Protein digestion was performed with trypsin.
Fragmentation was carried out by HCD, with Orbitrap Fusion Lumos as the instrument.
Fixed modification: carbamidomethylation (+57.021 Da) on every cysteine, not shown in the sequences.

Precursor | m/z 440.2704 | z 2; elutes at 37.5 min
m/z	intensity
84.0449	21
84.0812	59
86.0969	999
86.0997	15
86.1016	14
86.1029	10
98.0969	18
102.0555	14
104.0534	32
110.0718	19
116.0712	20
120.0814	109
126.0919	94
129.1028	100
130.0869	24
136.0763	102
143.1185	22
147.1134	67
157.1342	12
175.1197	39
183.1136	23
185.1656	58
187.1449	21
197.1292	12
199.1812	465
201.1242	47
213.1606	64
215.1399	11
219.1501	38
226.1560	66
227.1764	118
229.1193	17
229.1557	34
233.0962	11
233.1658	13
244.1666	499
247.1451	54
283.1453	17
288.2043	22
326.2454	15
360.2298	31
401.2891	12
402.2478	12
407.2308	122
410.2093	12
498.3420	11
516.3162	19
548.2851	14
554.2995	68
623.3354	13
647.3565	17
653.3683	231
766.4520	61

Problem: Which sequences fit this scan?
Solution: IIVFYPK, very high

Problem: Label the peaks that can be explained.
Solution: Imm-K-17 (84.0812); Imm-L/I (86.0969); Imm-F (120.0814); y1-18 (129.1028); y1-17 (130.0869); Imm-Y (136.0763); y1 (147.1134); internal IV-28 (185.1656); a2 (199.1812); internal IV (213.1606); internal VF-28 (219.1501); y2-18 (226.1560); b2 (227.1764); y2 (244.1666); internal VF (247.1451); b3 (326.2454); internal IVF (360.2298); y3 (407.2308); internal VFY (410.2093); y4 (554.2995); y5 (653.3683); y6 (766.4520)

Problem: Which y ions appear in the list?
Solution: y1, y2, y3, y4, y5 and y6.